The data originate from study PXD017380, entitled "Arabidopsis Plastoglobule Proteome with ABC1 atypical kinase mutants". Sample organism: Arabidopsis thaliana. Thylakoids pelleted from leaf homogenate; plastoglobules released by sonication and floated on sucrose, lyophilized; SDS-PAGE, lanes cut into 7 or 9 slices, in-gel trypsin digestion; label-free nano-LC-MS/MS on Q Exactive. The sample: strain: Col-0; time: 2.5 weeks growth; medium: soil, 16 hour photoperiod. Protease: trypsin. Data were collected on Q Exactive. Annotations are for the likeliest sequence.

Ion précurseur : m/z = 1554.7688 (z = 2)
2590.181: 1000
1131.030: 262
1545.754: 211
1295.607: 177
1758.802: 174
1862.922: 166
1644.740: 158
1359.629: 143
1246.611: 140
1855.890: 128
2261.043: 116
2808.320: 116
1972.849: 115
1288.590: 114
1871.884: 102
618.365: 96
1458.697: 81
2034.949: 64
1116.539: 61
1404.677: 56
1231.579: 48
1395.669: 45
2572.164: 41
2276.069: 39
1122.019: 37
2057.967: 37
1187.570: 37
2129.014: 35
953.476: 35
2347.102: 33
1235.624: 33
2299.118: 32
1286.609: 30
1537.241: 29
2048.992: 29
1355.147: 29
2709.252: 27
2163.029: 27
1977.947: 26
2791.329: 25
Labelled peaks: no assignments
Peptide candidates: not identified
Measured neutral mass: 3107.523 Da